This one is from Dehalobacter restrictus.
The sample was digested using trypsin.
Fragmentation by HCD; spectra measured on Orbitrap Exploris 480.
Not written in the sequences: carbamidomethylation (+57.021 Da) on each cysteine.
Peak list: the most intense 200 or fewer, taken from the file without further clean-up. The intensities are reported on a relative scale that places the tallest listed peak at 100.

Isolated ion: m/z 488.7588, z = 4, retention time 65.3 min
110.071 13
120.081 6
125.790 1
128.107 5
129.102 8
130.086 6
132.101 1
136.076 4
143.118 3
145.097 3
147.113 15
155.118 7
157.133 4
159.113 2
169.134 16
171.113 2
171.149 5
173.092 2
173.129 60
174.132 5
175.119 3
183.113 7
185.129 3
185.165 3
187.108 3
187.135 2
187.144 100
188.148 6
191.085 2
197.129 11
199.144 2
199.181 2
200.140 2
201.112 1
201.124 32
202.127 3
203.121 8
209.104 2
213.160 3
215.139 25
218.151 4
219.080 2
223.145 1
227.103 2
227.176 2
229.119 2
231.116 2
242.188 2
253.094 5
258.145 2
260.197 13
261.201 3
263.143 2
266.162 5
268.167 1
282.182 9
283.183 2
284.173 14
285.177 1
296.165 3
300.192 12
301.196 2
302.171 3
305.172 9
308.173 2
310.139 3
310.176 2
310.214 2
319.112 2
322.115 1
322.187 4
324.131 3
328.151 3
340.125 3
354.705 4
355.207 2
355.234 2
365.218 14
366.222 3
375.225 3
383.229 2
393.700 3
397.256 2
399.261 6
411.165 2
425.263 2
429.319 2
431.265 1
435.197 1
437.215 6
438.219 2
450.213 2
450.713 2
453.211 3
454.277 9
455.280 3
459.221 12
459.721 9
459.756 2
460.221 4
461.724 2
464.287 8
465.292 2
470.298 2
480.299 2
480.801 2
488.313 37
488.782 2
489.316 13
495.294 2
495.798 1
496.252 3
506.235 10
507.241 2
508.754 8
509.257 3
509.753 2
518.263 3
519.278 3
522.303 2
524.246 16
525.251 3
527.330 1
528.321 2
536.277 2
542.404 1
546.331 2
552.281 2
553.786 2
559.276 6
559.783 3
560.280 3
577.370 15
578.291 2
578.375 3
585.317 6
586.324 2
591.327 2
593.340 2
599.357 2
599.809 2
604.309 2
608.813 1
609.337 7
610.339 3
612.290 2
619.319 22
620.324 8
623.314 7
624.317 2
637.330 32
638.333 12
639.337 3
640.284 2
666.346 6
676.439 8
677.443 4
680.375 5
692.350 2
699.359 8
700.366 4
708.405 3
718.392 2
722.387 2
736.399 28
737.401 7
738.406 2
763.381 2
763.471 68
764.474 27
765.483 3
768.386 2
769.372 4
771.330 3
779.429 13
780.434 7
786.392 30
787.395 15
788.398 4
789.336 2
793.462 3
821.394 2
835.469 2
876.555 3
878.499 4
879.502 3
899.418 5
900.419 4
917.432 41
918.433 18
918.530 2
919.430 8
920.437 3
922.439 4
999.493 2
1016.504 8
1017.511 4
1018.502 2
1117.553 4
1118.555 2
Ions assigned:
mz,ion
147.113,y1
284.173,y2
397.256,y3
454.277,y4
585.317,y5
699.359,y6
786.392,y7
393.700,y7(2+)
917.432,y8
459.221,y8(2+)
1016.504,y9
508.754,y9(2+)
1117.553,y10
559.276,y10(2+)
608.813,y11(2+)
185.129,b2
322.187,b3
437.215,b4
524.246,b5
637.330,b6
736.399,b7
835.469,b8
129.102,y1-18
130.086,y1-17
266.162,y2-18
768.386,y7-18
769.372,y7-17
899.418,y8-18
450.213,y8-18(2+)
599.809,y11-18(2+)
506.235,b5-18
619.319,b6-18
718.392,b7-18
459.756,b9-18(2+)
157.133,a2
496.252,a5
609.337,a6
708.405,a7
282.182,int. SLV-18
300.192,int. SLV
308.173,int. GLH
322.115,int. HDS-18
324.131,int. AHD
340.125,int. HDS
399.261,int. SLVV
411.165,int. AHDS
453.211,int. HDSL
110.071,imm(H)
283.183,int. SLV-18 M+1
285.177,y2 M+1
301.196,int. SLV M+1
438.219,b4 M+1
450.713,y8-18(2+) M+1
455.280,y4 M+1
459.721,y8(2+) M+1
460.221,y8(2+) M+2
507.241,b5-18 M+1
509.257,y9(2+) M+1
525.251,b5 M+1
559.783,y10(2+) M+1
560.280,y10(2+) M+2
586.324,y5 M+1
610.339,a6 M+1
620.324,b6-18 M+1
638.333,b6 M+1
639.337,b6 M+2
700.366,y6 M+1
737.401,b7 M+1
738.406,b7 M+2
787.395,y7 M+1
788.398,y7 M+2
900.419,y8-18 M+1
918.433,y8 M+1
919.430,y8 M+2
920.437,y8 M+3
1017.511,y9 M+1
1118.555,y10 M+1
Leading candidate: LAHDSLVVTVMSNMGLHK (prob. 0.99)
Formula: C84H142N24O25S2 | Calculated mass: 1951.0019 Da | Precursor mass error: +2.1 ppm | Bonds covered: 16 of 17 | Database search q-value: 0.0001 | Source protein: Phosphoglucosamine mutase (glmM, A0A857DJG1) | Protein positions: 273-290
Probably co-isolated: TLSVLVFAK (2+), giving b2 215.139, y2 218.151, b3 302.171, y3 365.218, y4 464.287, y5 577.370, y6 676.439, y7 763.471, y8 876.555